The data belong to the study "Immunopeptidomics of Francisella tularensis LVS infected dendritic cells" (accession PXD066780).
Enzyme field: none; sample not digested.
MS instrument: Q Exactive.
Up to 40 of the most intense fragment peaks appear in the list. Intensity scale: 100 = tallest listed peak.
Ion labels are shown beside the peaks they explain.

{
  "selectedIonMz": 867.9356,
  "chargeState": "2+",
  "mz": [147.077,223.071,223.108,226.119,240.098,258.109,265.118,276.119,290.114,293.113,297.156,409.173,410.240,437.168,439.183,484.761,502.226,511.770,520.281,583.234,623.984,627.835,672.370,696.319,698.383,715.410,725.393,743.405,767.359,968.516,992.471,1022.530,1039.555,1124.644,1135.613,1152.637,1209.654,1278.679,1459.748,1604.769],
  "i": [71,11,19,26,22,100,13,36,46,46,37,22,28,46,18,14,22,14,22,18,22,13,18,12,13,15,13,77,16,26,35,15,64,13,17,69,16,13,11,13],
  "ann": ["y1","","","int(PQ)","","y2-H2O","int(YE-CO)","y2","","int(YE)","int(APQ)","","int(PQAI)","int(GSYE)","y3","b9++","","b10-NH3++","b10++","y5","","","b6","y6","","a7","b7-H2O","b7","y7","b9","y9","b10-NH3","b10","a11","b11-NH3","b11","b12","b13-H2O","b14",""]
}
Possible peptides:
  KINTTNAPQAIGSYEQ	0.99
Calculated mass: 1733.8584 Da | Precursor mass error: -1.0 ppm | Intensity explained: 82% | Source protein: Reactive intermediate/imine deaminase family protein (FTL_1498, A0AAI8FTS5) | Residues whose order the peaks leave open: K1-N6, P8-Q9